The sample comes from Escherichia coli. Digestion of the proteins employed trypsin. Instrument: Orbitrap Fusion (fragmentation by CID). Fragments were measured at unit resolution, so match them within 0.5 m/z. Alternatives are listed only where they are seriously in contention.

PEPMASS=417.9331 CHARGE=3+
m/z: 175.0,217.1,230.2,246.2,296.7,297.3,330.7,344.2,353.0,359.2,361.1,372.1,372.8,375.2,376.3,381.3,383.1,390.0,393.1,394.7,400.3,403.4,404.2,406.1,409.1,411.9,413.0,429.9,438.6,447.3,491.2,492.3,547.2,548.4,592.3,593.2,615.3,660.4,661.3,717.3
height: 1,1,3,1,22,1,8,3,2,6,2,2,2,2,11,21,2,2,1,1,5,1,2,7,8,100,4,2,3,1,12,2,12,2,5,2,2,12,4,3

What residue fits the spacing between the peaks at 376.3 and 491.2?
A difference of 114.9 is observed; it matches aspartate (D), residue mass 115.0.

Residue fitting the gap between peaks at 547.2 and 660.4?
The spacing comes out at 113.2. That corresponds to leucine or isoleucine (L/I), residue mass 113.1.

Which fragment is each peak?
296.7 is y3++ | 330.7 is b4++ | 344.2 is y4-H2O++ | 359.2 is y1-NH3+ | 376.3 is y1+ | 381.3 is b5++ | 406.1 is a2+ | 411.9 is prec-H2O+++ | 491.2 is y2+ | 492.3 is y2+ M+1 | 547.2 is b3+ | 548.4 is b3+ M+1 | 592.3 is y3+ | 593.2 is y3+ M+1 | 660.4 is b4+ | 661.3 is b4+ M+1

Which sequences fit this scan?
* (tmt)-FGLLTDK(tmt) (prob. 0.95)